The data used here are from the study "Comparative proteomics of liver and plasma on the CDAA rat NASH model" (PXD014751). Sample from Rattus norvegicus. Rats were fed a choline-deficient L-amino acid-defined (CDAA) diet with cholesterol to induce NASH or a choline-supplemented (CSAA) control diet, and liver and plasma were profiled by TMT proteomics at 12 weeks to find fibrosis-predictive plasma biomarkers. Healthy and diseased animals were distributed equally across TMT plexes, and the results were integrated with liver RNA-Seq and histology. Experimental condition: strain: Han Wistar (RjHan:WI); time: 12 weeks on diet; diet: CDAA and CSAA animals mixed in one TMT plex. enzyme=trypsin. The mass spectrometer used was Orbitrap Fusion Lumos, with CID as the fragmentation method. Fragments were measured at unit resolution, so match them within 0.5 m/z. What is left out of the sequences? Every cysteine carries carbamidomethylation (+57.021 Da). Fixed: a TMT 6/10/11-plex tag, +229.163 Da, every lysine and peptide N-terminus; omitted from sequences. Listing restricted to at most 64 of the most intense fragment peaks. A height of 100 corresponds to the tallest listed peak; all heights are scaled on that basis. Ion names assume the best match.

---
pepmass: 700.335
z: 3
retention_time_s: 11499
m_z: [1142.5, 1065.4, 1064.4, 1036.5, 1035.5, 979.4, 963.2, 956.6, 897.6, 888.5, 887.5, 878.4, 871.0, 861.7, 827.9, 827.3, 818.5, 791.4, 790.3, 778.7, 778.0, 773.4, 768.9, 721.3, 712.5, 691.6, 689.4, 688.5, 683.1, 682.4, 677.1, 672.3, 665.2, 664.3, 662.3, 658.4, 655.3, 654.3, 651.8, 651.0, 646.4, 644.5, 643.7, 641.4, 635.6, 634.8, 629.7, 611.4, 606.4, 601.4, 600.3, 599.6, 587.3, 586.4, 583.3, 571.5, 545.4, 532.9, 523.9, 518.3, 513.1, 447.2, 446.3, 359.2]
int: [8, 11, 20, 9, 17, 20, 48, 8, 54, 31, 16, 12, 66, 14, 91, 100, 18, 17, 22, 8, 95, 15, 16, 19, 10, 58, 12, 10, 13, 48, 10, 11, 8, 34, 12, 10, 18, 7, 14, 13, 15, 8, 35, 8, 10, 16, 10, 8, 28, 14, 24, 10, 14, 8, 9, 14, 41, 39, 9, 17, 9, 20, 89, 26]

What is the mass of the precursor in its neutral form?
2097.983 Da, found by subtracting 1.00728 from the m/z and multiplying the difference by 3.

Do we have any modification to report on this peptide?
None.

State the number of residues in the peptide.
Residues: 17.

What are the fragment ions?
mz,ion
545.4,y5
658.4,y6
888.5,y8
1035.5,y9
518.3,y9^2
611.4,y11^2
662.3,b4
878.4,b6
1064.4,b8
532.9,b8^2
606.4,b9^2
721.3,b11^2
778.0,b12^2
963.2,b16^2
641.4,y6-17
523.9,b8-18^2
768.9,b12-18^2
897.6,b15-18^2
359.2,y3 or b1
446.3,y4 or b2
773.4,y7 or b5-18
818.5,b13-18^2 or y15-18^2
827.3,y15^2 or b13^2
871.0,y16^2 or b14^2
1036.5,y9+i
1065.4,b8+i

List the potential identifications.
{"ESSEESGEFDDLVSALR": "confident"}

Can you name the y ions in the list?
y5, y6, y8, y9 and y11.

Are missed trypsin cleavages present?
There are none.